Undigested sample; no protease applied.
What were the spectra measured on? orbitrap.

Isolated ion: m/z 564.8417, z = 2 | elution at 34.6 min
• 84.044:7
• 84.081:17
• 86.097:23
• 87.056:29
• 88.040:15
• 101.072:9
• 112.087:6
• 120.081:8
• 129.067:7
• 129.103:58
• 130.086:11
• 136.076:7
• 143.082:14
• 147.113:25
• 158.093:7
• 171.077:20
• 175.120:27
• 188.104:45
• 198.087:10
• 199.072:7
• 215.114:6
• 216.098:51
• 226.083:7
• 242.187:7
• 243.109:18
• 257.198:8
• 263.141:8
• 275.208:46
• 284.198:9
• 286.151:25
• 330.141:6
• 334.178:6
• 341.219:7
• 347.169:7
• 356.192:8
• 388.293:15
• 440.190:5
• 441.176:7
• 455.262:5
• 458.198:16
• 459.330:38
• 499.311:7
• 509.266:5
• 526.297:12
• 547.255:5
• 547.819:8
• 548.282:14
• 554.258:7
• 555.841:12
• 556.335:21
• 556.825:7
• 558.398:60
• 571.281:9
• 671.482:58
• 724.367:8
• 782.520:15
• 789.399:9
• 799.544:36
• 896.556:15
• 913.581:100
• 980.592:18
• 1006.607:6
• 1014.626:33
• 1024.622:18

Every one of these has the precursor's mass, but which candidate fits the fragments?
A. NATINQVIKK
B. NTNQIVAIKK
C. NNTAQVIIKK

It is B, NTNQIVAIKK. Number of matched b and y ions: 4 for A, 13 for B and 6 for C.

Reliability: very strong, 99%
Fragment annotation: Imm-Q-NH3 at 84.04, Imm-K-NH3 at 84.08, Imm-L/I at 86.10, a1 at 87.06, Imm-Q at 101.07, y1-H2O at 129.10, y1-NH3 at 130.09, y1 at 147.11, a2 at 188.10, b2-H2O at 198.09, b2-NH3 at 199.07, int. NQ-CO at 215.11, b2 at 216.10, int. IK at 242.19, int. NQ at 243.11, y2-H2O at 257.20, y2 at 275.21, int. IVA at 284.20, b3 at 330.14, int. QIV at 341.22, int. NQI at 356.19, y3 at 388.29, b4-H2O at 440.19, b4-NH3 at 441.18, int. NQIV at 455.26, b4 at 458.20, y4 at 459.33, y9-NH3++ at 499.31, b5-NH3 at 554.26, p-H2O++ at 555.84, p-NH3++ at 556.34, y5 at 558.40, b5 at 571.28, y6 at 671.48, b7-NH3 at 724.37, y7-NH3 at 782.52, y7 at 799.54, y8-NH3 at 896.56, y8 at 913.58, y9 at 1014.63